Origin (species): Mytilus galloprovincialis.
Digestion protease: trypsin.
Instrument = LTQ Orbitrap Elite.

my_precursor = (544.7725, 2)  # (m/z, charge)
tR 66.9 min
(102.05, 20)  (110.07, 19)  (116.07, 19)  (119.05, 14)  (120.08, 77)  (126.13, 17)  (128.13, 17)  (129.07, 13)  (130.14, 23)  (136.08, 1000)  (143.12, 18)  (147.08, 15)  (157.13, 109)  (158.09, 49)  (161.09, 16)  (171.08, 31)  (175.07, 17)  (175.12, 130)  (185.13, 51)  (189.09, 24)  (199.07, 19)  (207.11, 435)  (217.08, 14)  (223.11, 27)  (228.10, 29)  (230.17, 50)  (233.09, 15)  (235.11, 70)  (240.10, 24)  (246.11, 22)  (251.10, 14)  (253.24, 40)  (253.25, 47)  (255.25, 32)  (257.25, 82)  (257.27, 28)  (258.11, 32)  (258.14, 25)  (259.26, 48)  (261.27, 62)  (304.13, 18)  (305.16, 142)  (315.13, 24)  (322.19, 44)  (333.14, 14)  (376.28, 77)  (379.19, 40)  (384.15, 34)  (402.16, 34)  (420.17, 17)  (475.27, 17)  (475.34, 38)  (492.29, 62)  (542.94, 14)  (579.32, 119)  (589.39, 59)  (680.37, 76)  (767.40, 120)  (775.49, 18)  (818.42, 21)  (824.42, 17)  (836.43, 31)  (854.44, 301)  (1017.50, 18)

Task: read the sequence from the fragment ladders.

With m/z 544.7725 and charge 2+, the precursor has a neutral mass of 1087.530 Da.

Start at 19.018 (water plus a proton) and follow the y series from the C-terminus:
y1 175.12: +156.10 = R
y2 322.19: +147.07 = F
y4 492.29: +170.10 = a gap (could be A + V, or G + L/I, in either order)
y5 579.32: +87.03 = S
y6 680.37: +101.05 = T
y7 767.40: +87.03 = S
y8 854.44: +87.04 = S
y9 1017.50: +163.06 = Y
From the final y ion to the whole peptide (MH+): 71.04 = A

Sequence with mass gaps: AYSSTS[170.10]FR.

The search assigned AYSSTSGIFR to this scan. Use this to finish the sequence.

170.10 = GI (calculated 170.106)
Total: 1087.530 Da calculated, 1087.530 Da from the precursor.

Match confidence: 99%
Fragment assignments:
136.08	imm(Y)
207.11	a2
854.44	y8
305.16	y2-NH3
175.12	y1
767.40	y7
579.32	y5
120.08	imm(F)
680.37	y6
235.11	b2
492.29	y4
158.09	y1-NH3
322.19	y2
171.08	internal ST-H2O
836.43	y8-H2O
228.10	internal TSG-H2O
223.11	internal YS-CO
258.14	internal SGI
189.09	internal ST
246.11	internal TSG
1017.50	y9
304.13	b3-H2O
475.27	y4-NH3
175.07	internal SS
161.09	internal ST-CO
233.09	internal YS-H2O
147.08	internal SS-CO
251.10	internal YS
333.14	internal STSG